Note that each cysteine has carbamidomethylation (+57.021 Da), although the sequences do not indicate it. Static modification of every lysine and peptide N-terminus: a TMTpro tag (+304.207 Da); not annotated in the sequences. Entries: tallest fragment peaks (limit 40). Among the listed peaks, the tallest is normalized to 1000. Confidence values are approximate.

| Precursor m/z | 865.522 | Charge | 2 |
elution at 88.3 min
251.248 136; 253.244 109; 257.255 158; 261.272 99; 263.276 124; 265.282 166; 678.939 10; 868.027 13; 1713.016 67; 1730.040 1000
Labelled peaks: 1730.040 parent
Call: SVNELIYKR
Confidence in the match: uncertain, 60%
Runners-up: none
Precursor neutral mass: 1729.029 Da

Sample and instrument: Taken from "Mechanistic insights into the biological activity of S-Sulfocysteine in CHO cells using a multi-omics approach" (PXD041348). The sample originates from Cricetulus griseus. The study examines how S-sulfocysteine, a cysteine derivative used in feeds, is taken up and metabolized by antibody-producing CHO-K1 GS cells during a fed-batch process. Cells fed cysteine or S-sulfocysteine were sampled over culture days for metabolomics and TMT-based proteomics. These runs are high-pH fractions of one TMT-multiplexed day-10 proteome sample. Conditions of this sample: run type: fraction series; strain: CHO-K1 GS; material: cells; extract: tryptic peptides, high pH reversed-phase fraction; fraction: fraction 4. The peptides come from proteins digested with trypsin. The instrument used was timsTOF Pro.